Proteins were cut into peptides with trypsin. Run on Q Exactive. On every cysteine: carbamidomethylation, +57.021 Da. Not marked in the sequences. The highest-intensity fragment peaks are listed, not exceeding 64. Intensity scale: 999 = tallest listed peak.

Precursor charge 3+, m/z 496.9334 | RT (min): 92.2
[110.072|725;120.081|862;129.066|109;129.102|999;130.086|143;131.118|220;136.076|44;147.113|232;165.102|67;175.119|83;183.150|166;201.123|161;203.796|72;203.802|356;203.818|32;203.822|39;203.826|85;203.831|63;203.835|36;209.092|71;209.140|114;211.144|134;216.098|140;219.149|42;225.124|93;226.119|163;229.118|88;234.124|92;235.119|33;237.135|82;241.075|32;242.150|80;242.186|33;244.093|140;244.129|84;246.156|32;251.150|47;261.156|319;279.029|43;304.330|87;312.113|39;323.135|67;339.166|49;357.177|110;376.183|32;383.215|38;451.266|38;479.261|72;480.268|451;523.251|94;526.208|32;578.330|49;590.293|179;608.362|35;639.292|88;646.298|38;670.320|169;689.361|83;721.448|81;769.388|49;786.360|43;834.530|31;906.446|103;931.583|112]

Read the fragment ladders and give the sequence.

The precursor at m/z 496.9334, charge 3+, has a neutral mass of 1487.778 Da.

Start at 19.018 (water plus a proton) and follow the y series from the C-terminus:
y1 147.113: +128.095 = K
y2 261.156: +114.043 = N
y3 376.183: +115.027 = D
y4 523.251: +147.068 = F
y5 670.320: +147.069 = F
y6 769.388: +99.068 = V
y7 906.446: +137.058 = H
From the final y ion to the full peptide (MH+): 582.34 = a gap (residues unknown)

b series, reading in from the N-terminus, initial value a proton (1.007):
b2 242.150: +241.143 = tentatively L/I + Q, order unknown
b3 357.177: +115.027 = D

Given the precursor mass, the b ion at 357.177 and the y ion at 906.446 break bonds that are 226.17 apart: tentatively L/I + L/I

These singly charged ions give only part of the sequence: <gap 241.143>D<gap 226.17>HVFFDNK.

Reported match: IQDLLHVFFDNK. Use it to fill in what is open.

IQ weighs 241.143, for the gap of 241.143.
LL weighs 226.168, for the gap of 226.17.
Calculated mass 1487.777 Da; observed 1487.778 Da.

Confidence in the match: almost certain, 99%
Fragment ions: imm. H 110.072, imm. F 120.081, y1-18 129.102, y1-17 130.086, y1 147.113, b2-17 225.124, b2 242.150, y2-17 244.129, y2 261.156, b3-18 339.166, b3 357.177, y3 376.183, internal DLLH 479.261, y4 523.251, y5 670.320, y6 769.388, y7 906.446